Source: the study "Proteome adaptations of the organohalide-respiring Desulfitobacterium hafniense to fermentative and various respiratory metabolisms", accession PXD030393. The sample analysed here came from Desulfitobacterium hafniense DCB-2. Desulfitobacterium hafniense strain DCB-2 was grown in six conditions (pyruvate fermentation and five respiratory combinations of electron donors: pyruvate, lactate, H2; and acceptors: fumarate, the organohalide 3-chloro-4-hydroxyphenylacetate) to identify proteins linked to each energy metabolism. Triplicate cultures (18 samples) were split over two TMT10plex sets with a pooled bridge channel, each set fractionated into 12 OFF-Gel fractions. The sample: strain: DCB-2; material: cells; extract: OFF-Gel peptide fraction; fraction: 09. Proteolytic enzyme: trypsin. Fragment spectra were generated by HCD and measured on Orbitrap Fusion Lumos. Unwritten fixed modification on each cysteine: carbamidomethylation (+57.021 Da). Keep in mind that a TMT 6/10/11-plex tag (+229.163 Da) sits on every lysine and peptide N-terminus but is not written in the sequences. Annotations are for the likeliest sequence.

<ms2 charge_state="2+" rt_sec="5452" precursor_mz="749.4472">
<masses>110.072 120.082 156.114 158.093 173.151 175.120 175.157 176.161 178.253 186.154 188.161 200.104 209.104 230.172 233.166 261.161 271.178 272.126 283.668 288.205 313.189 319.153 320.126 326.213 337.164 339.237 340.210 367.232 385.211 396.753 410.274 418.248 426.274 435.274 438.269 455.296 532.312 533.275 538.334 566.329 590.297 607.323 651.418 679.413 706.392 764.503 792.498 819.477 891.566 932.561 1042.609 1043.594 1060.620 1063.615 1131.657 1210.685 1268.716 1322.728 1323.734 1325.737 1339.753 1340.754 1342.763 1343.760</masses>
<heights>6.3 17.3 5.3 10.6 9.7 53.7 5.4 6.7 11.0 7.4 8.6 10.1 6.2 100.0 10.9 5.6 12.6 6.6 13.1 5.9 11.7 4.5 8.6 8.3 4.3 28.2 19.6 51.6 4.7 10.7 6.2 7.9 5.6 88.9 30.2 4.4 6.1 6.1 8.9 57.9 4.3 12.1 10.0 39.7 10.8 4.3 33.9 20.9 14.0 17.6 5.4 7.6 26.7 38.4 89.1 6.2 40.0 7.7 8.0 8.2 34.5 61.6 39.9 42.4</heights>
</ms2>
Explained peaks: 175.12 y1, 288.21 y2, 435.27 y3, 607.32 y5, 706.39 y6, 819.48 y7, 932.56 y8, 1060.62 y9, 1131.66 y10, 367.23 b1, 438.27 b2, 566.33 b3, 679.41 b4, 792.50 b5, 396.75 b5^2+, 891.57 b6, 1063.62 b8, 532.31 b8^2+, 1210.69 b9, 158.09 y1-NH3, 271.18 y2-NH3, 418.25 y3-NH3, 533.28 y4-NH3, 590.30 y5-NH3, 1042.61 y9-H2O, 1043.59 y9-NH3, 339.24 a1, 410.27 a2, 538.33 a3, 651.42 a4, 764.50 a5, 200.10 int(AQ), 233.17 int(FL-CO), 261.16 int(FL), 272.13 int(VGD), 313.19 int(AQI), 320.13 int(GDF), 385.21 int(LVGD), 426.27 int(AQIL), 110.07 immonium H, 120.08 immonium F, 230.17 cleaved tag
Putative IDs:
1. HAQILVGDFLR	secure
Calculated monoisotopic mass: 1496.8666 Da | Bonds covered: 9 of 10 | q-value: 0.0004 | Protein's organism: Desulfitobacterium hafniense | Order not shown by the fragments: G7-D8